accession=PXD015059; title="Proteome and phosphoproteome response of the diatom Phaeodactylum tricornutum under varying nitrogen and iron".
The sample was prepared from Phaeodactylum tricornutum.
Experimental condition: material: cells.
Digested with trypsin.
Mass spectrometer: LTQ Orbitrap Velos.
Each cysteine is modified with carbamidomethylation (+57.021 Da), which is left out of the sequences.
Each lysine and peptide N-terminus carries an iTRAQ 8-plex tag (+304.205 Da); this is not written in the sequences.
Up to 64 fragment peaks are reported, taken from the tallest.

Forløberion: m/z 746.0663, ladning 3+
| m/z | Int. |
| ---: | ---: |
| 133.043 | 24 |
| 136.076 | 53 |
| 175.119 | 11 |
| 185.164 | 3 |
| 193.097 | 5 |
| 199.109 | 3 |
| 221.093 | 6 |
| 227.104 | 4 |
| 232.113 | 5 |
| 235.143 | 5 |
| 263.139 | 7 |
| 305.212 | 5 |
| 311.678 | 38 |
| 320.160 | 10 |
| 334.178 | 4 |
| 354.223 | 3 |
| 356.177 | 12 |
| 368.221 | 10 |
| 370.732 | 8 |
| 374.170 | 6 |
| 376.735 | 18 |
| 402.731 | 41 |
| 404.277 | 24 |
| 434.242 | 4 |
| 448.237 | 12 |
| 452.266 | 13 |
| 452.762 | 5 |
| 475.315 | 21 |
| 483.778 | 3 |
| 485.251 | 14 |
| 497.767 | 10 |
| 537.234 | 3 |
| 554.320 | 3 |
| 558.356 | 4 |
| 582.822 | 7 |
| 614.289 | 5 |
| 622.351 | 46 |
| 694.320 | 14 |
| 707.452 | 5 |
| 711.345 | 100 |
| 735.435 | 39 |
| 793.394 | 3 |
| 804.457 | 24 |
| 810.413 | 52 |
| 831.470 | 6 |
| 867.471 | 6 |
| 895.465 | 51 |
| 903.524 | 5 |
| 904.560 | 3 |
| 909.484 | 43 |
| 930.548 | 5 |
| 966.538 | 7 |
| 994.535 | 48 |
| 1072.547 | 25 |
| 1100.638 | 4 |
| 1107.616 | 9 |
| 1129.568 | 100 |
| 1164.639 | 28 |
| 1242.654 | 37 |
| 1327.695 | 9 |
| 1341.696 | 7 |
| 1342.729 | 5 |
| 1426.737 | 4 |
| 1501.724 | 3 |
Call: VAM[Oxidation]LCVIGYVVPEFYR, probability 99%
Mods: oxidation on M3
Chemical formula: C97[13C]7H162N23[15N]O26S2
Theoretical neutral mass: 2235.1739 Da
Precursor error: +1.4 ppm
Intensity explained: 79%
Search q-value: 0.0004
Neutral mass: 2235.177 Da
Order taken from the database: F14-Y15
Fragment annotation: 175.119 y1 +R; 485.251 y3 +FY; 614.289 y4 +E; 711.345 y5 +P; 356.177 y5(2+); 810.413 y6 +V; 909.484 y7 +V; 1072.547 y8 +Y; 1129.568 y9 +G; 1242.654 y10 +I; 1341.696 y11 +V; 1501.724 y12 +C; 404.277 b1 +V; 475.315 b2 +A; 622.351 b3 +M[Oxidation]; 735.435 b4 +L; 895.465 b5 +C; 994.535 b6 +V; 1107.616 b7 +I; 1164.639 b8 +G; 1327.695 b9 +Y; 694.320 y5-NH3; 793.394 y6-NH3; 558.356 b3-CH4SO; 831.470 b5-CH4SO; 1100.638 b8-CH4SO; 867.471 a5; 966.538 a6; 193.097 internal-GY-CO; 199.109 internal-PE-CO; 221.093 internal-GY; 227.104 internal-PE; 235.143 internal-YV-CO; 263.139 internal-YV; 320.160 internal-GYV; 334.178 internal-IGY; 374.170 internal-PEF; 537.234 internal-PEFY; 133.043 imm(C(cam)); 136.076 imm(Y); 305.212 cleaved tag